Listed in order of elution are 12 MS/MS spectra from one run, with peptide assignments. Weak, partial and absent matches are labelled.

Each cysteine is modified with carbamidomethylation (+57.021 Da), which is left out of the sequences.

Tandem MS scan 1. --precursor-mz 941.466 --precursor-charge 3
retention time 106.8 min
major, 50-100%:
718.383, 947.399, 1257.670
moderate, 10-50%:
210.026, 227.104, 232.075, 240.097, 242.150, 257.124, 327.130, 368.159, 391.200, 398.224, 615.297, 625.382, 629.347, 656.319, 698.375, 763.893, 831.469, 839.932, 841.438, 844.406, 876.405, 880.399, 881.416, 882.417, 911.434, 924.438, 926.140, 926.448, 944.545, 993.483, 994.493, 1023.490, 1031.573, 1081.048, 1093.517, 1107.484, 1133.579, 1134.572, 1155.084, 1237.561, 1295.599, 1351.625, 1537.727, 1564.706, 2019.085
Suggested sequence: GCHDSPLLLSTGGPGDPESLLGTVSQAR via the M+1 peak
Confidence in the match: 0.90
Modified residues: only the fixed ones
Elemental formula: C118H193N35O43S
Intensity explained: 39%
Cleavages seen: 8 of 27
Peak identities:
327.130 → internal-GPGD
629.347 → y12 2+
718.383 → y7
763.893 → y15 2+
831.469 → y8
880.399 → b8
944.545 → y9
993.483 → b9
994.493 → b9 isotope
1031.573 → y10
1257.670 → y12
1295.599 → b13
1564.706 → b16

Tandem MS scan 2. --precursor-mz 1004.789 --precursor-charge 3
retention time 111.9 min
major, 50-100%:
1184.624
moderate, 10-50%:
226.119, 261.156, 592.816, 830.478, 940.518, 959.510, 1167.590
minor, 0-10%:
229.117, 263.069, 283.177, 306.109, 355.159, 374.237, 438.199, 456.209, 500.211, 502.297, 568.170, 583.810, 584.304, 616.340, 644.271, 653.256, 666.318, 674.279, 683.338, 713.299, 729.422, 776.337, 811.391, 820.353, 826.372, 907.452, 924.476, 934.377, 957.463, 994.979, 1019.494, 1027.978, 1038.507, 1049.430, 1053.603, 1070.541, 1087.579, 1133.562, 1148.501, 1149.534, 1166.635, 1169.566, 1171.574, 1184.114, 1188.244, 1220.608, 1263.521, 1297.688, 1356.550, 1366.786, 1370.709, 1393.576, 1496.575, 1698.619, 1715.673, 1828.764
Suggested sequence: VEMGTSSQNDVDM(ox)SW(diox)IPQETLNQINK
Confidence in the match: 0.85
Modified residues: oxidation on M13 and dioxidation on W15
Elemental formula: C124H198N34O49S2
Intensity explained: 76%
Cleavages seen: 16 of 25
From protein: Translocon-associated protein subunit alpha (Ssr1, A0A8C2QQ39)
Location: 241-266
Peak identities:
226.119 → internal-PQ
229.117 → b2
261.156 → y2
263.069 → internal-DM(ox)
306.109 → internal-SW(diox)
355.159 → internal-PQE
374.237 → y3
456.209 → internal-PQET
500.211 → b5-H2O
502.297 → y4
568.170 → internal-DM(ox)SW(diox)
583.810 → y10-H2O 2+
584.304 → y10-NH3 2+
592.816 → y10 2+
616.340 → y5
674.279 → b7-H2O
683.338 → internal-PQETLN
729.422 → y6
820.353 → b8
830.478 → y7
934.377 → b9
959.510 → y8
1049.430 → b10
1070.541 → y9-NH3
1087.579 → y9
1148.501 → b11
1166.635 → y10-H2O
1167.590 → y10-NH3
1184.624 → y10
1263.521 → b12
1297.688 → y11
1698.619 → b15-NH3
1715.673 → b15
1828.764 → b16

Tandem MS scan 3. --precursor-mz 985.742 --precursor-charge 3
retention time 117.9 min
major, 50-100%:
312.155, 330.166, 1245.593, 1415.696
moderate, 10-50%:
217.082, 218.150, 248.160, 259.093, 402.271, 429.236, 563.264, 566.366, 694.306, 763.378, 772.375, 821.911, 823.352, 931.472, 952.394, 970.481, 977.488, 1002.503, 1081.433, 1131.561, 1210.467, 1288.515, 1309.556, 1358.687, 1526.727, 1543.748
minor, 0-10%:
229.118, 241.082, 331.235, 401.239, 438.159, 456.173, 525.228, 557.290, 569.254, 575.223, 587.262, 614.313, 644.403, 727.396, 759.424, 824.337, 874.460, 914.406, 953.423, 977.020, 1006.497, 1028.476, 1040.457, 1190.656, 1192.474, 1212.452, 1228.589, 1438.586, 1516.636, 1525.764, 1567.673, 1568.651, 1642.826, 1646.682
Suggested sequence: EQSELDQDLDDVEEVEEEEMGEETK via the M+1 peak
Confidence in the match: 0.90
Modified residues: none
Elemental formula: C118H184N28O58S
Intensity explained: 31%
Cleavages seen: 11 of 24
Peak identities:
241.082 → b2-NH3
248.160 → y2
312.155 → internal-SEL-H2O
330.166 → internal-SEL
456.173 → b4-H2O
563.264 → y5
569.254 → b5-H2O
587.262 → b5
694.306 → y6
823.352 → y7
952.394 → y8
1040.457 → b9-H2O
1081.433 → y9
1192.474 → y10-H2O
1210.467 → y10
1288.515 → b11
1309.556 → y11
1438.586 → y12
1516.636 → b13

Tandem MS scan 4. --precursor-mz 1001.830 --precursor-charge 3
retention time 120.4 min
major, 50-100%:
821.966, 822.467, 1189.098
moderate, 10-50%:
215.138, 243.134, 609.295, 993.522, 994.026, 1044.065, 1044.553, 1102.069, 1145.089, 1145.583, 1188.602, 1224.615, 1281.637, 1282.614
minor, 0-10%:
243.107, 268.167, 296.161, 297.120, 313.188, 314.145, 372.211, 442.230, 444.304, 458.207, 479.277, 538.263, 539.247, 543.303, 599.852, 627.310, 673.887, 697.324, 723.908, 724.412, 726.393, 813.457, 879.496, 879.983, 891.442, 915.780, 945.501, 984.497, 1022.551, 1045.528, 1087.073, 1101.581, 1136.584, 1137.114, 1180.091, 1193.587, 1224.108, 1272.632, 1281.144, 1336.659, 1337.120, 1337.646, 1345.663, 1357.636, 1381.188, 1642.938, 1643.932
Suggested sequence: ELAQNASSDTPMDPVTFIQ(deam)TLPSDLRR
Confidence in the match: 0.70
Peak identities:
215.138 → a2
243.134 → b2
296.161 → b3-H2O
313.188 → internal-LAQ
372.211 → y6 2+
442.230 → b4
444.304 → y3
479.277 → y8 2+
538.263 → b5-H2O
539.247 → b5-NH3
609.295 → b6-H2O
627.310 → b6
673.887 → y11 2+
697.324 → b7-NH3
724.412 → y12 2+
726.393 → y6-NH3
813.457 → y14-H2O 2+
822.467 → y14 2+
879.983 → y15 2+
945.501 → y16 2+
994.026 → y17 2+
1044.553 → y18 2+
1102.069 → y19 2+
1136.584 → y20-H2O 2+
1145.583 → y20 2+
1180.091 → y21-H2O 2+
1189.098 → y21 2+
1224.615 → y22 2+
1272.632 → y23-H2O 2+
1281.637 → y23 2+
1336.659 → y24-H2O 2+
1345.663 → y24 2+
1381.188 → y25 2+
1643.932 → y14

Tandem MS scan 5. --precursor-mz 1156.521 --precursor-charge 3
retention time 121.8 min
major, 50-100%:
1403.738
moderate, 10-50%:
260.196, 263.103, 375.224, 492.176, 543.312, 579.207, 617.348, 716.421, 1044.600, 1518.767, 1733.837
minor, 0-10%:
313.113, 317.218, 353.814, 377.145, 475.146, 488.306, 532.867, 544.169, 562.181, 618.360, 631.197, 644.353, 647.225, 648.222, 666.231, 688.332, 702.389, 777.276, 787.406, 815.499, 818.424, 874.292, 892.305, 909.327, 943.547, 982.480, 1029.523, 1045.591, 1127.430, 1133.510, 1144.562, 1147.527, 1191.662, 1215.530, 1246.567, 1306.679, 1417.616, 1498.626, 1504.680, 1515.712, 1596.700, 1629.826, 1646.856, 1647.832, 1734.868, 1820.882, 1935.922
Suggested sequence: IGFPETTEEELEEITSENSDSM(ox)YSSTPEVKA via the M+2 peak
Confidence in the match: 0.85
Alternative assignments: IGFPETTEEELEEITSEN(deam)SDSM(ox)YSSTPEVKA via the M+1 peak (confidence 0.05)
Modified residues: oxidation on M22
Elemental formula: C146H225N33O62S
Intensity explained: 11%
Cleavages seen: 8 of 30
Peak identities (best match):
317.218 → y3
543.312 → y5
644.353 → y6
818.424 → y8
1133.510 → b10
1246.567 → b11
1417.616 → y13
1504.680 → b13
1596.700 → y15-CH4SO

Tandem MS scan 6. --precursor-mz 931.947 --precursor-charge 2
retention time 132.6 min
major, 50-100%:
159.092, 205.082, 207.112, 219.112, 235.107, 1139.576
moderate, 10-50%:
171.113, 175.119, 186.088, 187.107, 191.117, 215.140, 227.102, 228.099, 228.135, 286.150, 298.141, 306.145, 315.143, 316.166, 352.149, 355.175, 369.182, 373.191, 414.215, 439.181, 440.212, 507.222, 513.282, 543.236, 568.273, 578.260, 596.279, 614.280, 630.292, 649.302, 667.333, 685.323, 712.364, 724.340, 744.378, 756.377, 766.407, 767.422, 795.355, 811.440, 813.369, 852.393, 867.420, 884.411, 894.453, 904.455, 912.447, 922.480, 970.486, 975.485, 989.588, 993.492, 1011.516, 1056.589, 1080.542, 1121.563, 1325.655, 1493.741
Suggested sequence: GSTPEAAAQVVQWVSFAD
Confidence in the match: 0.99
Modified residues: none
Elemental formula: C83H123N21O28
Intensity explained: 51%
Cleavages seen: 11 of 17
Peak identities:
159.092 → imm W
205.082 → y2
228.099 → b3-H2O
298.141 → internal-PEA
306.145 → internal-SFA
352.149 → y3
355.175 → internal-WVS-H2O
369.182 → internal-PEAA
373.191 → internal-WVS
414.215 → internal-VQW
439.181 → y4
513.282 → internal-VVQW
543.236 → b6
568.273 → internal-PEAAAQ
596.279 → b7-H2O
614.280 → b7
685.323 → b8
724.340 → y6
795.355 → b9-H2O
813.369 → b9
852.393 → y7
912.447 → b10
993.492 → b11-H2O
1011.516 → b11
1121.563 → b12-H2O
1139.576 → b12
1325.655 → b13
1493.741 → b15-H2O

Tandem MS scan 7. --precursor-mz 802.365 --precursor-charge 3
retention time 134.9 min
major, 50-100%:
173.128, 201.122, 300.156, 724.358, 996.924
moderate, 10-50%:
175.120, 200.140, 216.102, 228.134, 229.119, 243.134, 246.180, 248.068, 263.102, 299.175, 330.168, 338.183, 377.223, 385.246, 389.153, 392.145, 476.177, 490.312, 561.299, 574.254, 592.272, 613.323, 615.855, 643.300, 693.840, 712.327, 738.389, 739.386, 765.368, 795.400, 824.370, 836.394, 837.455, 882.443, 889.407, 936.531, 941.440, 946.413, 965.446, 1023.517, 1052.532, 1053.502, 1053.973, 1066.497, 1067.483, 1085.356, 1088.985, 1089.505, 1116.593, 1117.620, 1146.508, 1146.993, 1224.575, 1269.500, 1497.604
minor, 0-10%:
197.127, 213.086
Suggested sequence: LDAITDEENDMLDLAYGLTDR, carrying a sodium ion in place of a proton (+21.982 Da) at an undetermined site
Confidence in the match: 0.90
Peak identities:
175.120 → y1
201.122 → a2
229.119 → b2
300.156 → b3
561.299 → y5
724.358 → y6
795.400 → y7
824.370 → y14 2+
946.413 → y16 2+
996.924 → y17 2+
1023.517 → y9
1088.985 → y19 2+
1146.508 → y20 2+
1269.500 → b11
1497.604 → b13
Likely also present: SIEDFLSCLDSATEACDIMVK [z=3] - y2 246.180, b3 330.168, y3 377.223, y6 765.368, y8 965.446, y9 1066.497

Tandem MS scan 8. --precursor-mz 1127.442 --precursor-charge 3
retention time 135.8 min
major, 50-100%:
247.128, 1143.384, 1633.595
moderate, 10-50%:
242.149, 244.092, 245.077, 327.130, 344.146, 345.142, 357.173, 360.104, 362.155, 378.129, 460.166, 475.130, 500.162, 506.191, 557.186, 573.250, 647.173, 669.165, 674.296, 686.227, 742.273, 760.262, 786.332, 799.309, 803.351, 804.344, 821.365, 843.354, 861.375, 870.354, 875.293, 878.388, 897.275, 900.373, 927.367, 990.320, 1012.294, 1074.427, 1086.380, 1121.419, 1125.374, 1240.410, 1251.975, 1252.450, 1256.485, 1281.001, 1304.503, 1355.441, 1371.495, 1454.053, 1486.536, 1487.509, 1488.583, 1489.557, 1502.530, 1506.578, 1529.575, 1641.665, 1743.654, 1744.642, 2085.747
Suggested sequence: INETDTFGPGDDDEIQFDDIGDDDEDIDDI and a sodium ion in place of a proton (+21.982 Da), position not fixed by the fragments
Confidence in the match: 0.40
Peak identities:
242.149 → internal-IQ
244.092 → internal-NE
245.077 → internal-DE
247.128 → y2
327.130 → internal-GPGD
344.146 → y3-H2O
345.142 → internal-NET
357.173 → b3
360.104 → internal-DDE
362.155 → y3
378.129 → internal-FDD
460.166 → internal-NETD
475.130 → internal-DDDE
500.162 → internal-PGDDD
573.250 → b5
674.296 → b6
803.351 → b7-H2O
804.344 → b7-NH3
821.365 → b7
878.388 → b8
1086.380 → y9
1125.374 → y10-H2O
1143.384 → y10
1256.485 → y11
1371.495 → y12
1486.536 → y13
1488.583 → b14-H2O
1489.557 → b14-NH3
1506.578 → b14
1633.595 → y14
1743.654 → y15-H2O
1744.642 → y15-NH3

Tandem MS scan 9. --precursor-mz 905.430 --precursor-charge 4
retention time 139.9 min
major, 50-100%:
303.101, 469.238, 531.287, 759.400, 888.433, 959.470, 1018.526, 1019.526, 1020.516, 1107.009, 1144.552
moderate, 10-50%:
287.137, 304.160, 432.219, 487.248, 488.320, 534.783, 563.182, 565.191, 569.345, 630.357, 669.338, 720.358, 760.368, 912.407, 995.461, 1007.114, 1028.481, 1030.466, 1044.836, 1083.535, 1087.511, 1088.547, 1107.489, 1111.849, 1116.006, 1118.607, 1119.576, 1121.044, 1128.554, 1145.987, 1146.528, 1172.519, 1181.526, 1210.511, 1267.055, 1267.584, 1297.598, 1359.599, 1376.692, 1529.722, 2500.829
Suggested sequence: ASGASILSTLANLEGEETFEATM(ox)LGQAEEVVQER with a sodium ion in place of a proton (+21.982 Da); the site is not settled
Confidence in the match: 0.40
Peak identities:
287.137 → b4
304.160 → y2
432.219 → y3
469.238 → b6-H2O
487.248 → b6
531.287 → y4
630.357 → y5
759.400 → y6
888.433 → y7
959.470 → y8
1087.511 → y9
1144.552 → y10
1145.987 → y20 2+
1210.511 → y21 2+
1267.055 → y22 2+
1359.599 → y24 2+

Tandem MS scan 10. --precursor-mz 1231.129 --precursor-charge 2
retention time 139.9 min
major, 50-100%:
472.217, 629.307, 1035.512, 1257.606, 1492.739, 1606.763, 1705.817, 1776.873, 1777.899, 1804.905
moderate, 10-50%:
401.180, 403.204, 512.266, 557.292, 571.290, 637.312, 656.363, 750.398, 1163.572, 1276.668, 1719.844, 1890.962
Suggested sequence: AVWDVLGNLSEIQGEVLSFGGNR via the M+1 peak
Confidence in the match: 0.98
Modified residues: none
Elemental formula: C109H170N30O35
Intensity explained: 48%
Cleavages seen: 11 of 22
From protein: BAG family molecular chaperone regulator 5 (Bag5, A0A9J7G020)
Location: 381-403
Peak identities:
401.180 → internal-VWD
403.204 → y4
472.217 → b4
571.290 → b5
637.312 → y6
750.398 → y7
1035.512 → y10
1163.572 → y11
1276.668 → y12
1492.739 → y14
1719.844 → y16
1776.873 → y17

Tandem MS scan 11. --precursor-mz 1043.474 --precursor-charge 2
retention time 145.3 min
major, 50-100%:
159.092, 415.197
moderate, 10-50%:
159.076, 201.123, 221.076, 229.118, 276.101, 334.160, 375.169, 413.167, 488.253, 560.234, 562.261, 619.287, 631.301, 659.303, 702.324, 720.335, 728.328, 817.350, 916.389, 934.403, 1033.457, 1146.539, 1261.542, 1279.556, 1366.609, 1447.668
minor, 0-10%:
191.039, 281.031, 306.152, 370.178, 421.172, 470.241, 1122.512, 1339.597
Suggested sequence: DIWFGTPEGEFVSMGVISD
Confidence in the match: 0.90
Modified residues: none
Elemental formula: C95H136N20O31S
Intensity explained: 74%
Cleavages seen: 8 of 18
From protein: Malate dehydrogenase (Mdh1, G3HDQ2)
Location: 256-274
Peak identities:
159.076 → internal-GT
159.092 → imm W
201.123 → a2
221.076 → y2
229.118 → b2
276.101 → internal-SMG
334.160 → y3
375.169 → internal-VSMG
413.167 → internal-PEGE
415.197 → b3
560.234 → internal-PEGEF
562.261 → b4
619.287 → b5
659.303 → internal-PEGEFV
702.324 → b6-H2O
720.335 → b6
1122.512 → y11-H2O
1261.542 → b11-H2O
1279.556 → b11
1366.609 → y13
1447.668 → b13-H2O

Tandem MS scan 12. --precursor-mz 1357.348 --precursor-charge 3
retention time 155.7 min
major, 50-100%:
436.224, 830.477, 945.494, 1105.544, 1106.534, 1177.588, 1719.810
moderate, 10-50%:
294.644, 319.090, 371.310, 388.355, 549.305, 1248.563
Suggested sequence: INLTGEMDTFSTVISSSIQLLVQDLDAACDPALIAMSK via the M+2 peak
Confidence in the match: 0.50
Alternative assignments: INLTGEMDTFSTVISSSIQLLVQ(deam)DLDAACDPALIAMSK via the M+1 peak (confidence 0.05)
Peak identities (best match):
436.224 → y4
549.305 → y5
830.477 → y8
945.494 → y9
1105.544 → y10
1177.588 → y22-H2O 2+

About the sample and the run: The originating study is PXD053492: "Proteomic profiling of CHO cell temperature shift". Taxonomy: Cricetulus griseus. Conditions of this sample: strain: CHO-K1 (monoclonal antibody producing); material: cells; medium: SFM-II; treatment: 37 °C (no shift). The digest was prepared with trypsin. Run on Orbitrap Eclipse, fragmented with HCD.